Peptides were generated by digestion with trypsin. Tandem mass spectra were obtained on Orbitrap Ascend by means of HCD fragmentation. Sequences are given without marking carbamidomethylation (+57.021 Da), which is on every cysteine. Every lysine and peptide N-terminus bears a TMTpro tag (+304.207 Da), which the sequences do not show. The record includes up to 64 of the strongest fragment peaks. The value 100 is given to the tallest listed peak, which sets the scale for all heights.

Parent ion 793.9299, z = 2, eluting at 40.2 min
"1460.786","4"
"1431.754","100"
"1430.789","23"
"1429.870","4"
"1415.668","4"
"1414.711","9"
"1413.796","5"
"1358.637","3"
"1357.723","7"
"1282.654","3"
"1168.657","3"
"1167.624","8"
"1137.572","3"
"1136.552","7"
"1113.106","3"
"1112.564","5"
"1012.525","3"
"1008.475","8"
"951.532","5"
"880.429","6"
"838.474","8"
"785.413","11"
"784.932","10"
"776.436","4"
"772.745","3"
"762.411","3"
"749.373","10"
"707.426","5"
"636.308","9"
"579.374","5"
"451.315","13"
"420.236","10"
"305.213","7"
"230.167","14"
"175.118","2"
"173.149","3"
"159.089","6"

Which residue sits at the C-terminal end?
Residue: lysine (K).

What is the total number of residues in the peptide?
Its length is 8 residues.

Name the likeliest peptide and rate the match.
#1 DSEIMQQK (99%)

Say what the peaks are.
451.315,y1
579.374,y2
707.426,y3
838.474,y4
1167.624,y7
420.236,b1
636.308,b3
880.429,b5
1008.475,b6
1136.552,b7
784.932,prec-H2O(2+)
785.413,prec-NH3(2+)
305.213,tag ion

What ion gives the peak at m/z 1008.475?
m/z 1008.475 is identified as b6, representing the first 6 residues (DSEIMQ), charge 1+.

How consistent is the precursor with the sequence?
m/z (calc) = 793.9388; error = -11.2 ppm.

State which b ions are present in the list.
b1, b3, b5, b6 and b7.

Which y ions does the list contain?
y1, y2, y3, y4 and y7.